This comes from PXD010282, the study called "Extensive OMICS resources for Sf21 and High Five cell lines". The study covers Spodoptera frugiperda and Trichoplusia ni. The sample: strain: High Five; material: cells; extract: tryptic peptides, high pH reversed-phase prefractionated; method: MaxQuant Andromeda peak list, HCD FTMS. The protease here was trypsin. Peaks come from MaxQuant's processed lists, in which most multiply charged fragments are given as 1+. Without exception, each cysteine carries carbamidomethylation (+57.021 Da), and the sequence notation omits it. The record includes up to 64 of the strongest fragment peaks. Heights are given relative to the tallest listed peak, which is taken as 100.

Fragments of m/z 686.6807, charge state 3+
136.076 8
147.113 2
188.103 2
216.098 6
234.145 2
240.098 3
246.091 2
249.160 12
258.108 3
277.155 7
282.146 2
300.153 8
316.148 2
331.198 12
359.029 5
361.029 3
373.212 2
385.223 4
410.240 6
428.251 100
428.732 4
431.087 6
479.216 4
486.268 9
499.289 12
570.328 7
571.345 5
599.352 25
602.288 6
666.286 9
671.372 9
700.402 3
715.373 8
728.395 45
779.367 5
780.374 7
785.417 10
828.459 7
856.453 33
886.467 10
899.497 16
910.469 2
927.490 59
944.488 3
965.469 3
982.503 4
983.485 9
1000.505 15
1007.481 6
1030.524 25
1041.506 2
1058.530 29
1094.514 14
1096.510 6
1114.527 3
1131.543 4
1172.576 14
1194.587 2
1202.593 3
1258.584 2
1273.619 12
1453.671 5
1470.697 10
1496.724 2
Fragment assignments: 147.113 y1 +K | 234.145 y2 +S | 331.198 y3 +P | 428.251 y4 +P | 499.289 y5 +A | 570.328 y6 +A | 671.372 y7 +T | 785.417 y8 +N | 886.467 y9 +T | 1000.505 y10 +N | 1131.543 y11 +M | 1202.593 y12 +A | 385.223 b3 +RLD | 486.268 b4 +T | 599.352 b5 +L | 728.395 b6 +E | 856.453 b7 +Q | 428.732 b7++ | 927.490 b8 +A | 1058.530 b9 +M | 1172.576 b10 +N | 1273.619 b11 +T | 780.374 b14++ +NTA | 410.240 y4-H2O | 277.155 y6-NH3++ | 982.503 y10-H2O | 983.485 y10-NH3 | 1114.527 y11-NH3 | 910.469 b8-NH3 | 1041.506 b9-NH3 | 1470.697 b13-H2O | 700.402 a6 | 828.459 a7 | 899.497 a8 | 188.103 internal NT-CO | 216.098 internal NT | 240.098 internal EQ-H2O | 246.091 internal MN | 258.108 internal EQ | 282.146 internal PPS
Assignment: RLDTLEQAMNTNTAAPPSK - 0.99
Molecular formula: C85H144N26O31S
Theoretical neutral mass: 2057.0212 Da
Matched intensity: 77%
Bonds covered: 16 of 18
Organism: Trichoplusia ni
Order not fixed by the main ion series: R1-D3